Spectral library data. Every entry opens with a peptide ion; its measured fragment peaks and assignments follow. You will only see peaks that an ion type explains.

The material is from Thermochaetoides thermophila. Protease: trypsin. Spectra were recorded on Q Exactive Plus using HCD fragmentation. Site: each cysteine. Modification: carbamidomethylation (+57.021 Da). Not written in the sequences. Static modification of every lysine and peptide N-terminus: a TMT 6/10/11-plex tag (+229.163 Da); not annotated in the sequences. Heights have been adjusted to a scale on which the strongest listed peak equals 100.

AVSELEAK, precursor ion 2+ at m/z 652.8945
230.170 100 cleaved tag
273.212 20 a1
301.206 52 b1
372.280 17 a2
376.275 37 y1
400.272 33 b2
447.312 37 y2
487.306 16 b3
576.354 23 y3
588.355 11 a4
616.349 40 b4
643.887 10 prec-18^2+
689.439 27 y4
729.432 23 b5
801.448 16 y5-17
818.481 16 y5
858.475 41 b6
905.513 55 y6
929.515 21 b7
1004.583 39 y7
Certainty: 99%

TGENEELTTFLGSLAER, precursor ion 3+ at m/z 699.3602
102.055 12 E immonium
120.080 19 F immonium
175.118 11 y1
197.128 4 int(LT-18)
215.138 3 int(LT)
221.128 6 int(TF-28)
244.092 2 int(EN)
249.122 3 int(TF)
258.144 2 int(LGS)
287.134 2 y2-17
304.160 3 y2
331.217 2 b1
358.171 2 y3-17
372.173 3 int(EEL)
375.197 5 y3
388.239 2 b2
488.282 4 y4
517.280 10 b3
575.313 12 y5
614.323 3 y6-18
631.322 19 b4
632.334 86 y6
732.370 4 a5
743.342 2 b5-17
745.419 52 y7
760.365 42 b5
861.412 11 a6
871.395 3 b6-18
872.385 2 b6-17
889.408 100 b6
892.486 37 y8
974.499 3 a7
993.533 28 y9
1002.491 25 b7
1076.571 2 y10-18
1085.528 9 b8-18
1094.580 20 y10
1103.533 5 b8
1186.576 17 b9-18
1204.589 6 b9
1207.668 6 y11
1351.658 2 b10
Certainty: 99%

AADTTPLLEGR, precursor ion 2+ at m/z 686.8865
112.087 11 R-17 immonium
158.092 17 y1-17
175.119 32 y1
215.113 12 y2-17
230.169 96 cleaved tag
232.140 86 y2
273.212 22 a1
301.206 39 b1
372.243 20 b2
487.270 88 b3
588.317 23 b4
661.369 9 a5
667.377 12 y6-17
671.353 20 b5-18
677.880 19 prec-18^2+
684.402 22 y6
689.365 87 b5
785.449 13 y7
886.497 100 y8
899.502 53 b7
1001.525 27 y9
1012.586 25 b8
1072.563 41 y10
1141.629 33 b9
Certainty: 99%

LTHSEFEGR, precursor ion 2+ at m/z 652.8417
110.071 10 H immonium
112.086 7 R-17 immonium
158.092 9 y1-17
175.118 35 y1
215.113 9 y2-17
230.169 84 cleaved tag
232.140 92 y2
315.258 29 a1
326.145 6 int(THS)
334.699 6 b4^2+
343.253 52 b1
390.215 12 b5-18^2+
399.220 35 b5^2+
416.306 7 a2
444.300 32 b2
472.753 15 b6^2+
508.249 37 y4
537.275 22 b7^2+
553.365 10 a3
581.359 28 b3
637.293 8 y5
643.836 46 prec-18^2+
668.392 18 b4
724.324 32 y6
769.440 12 a5
779.425 6 b5-18
797.435 48 b5
861.383 47 y7
916.506 9 a6
944.507 15 b6
962.429 100 y8
1045.549 11 a7
1073.544 53 b7
1130.561 21 b8
Certainty: 99%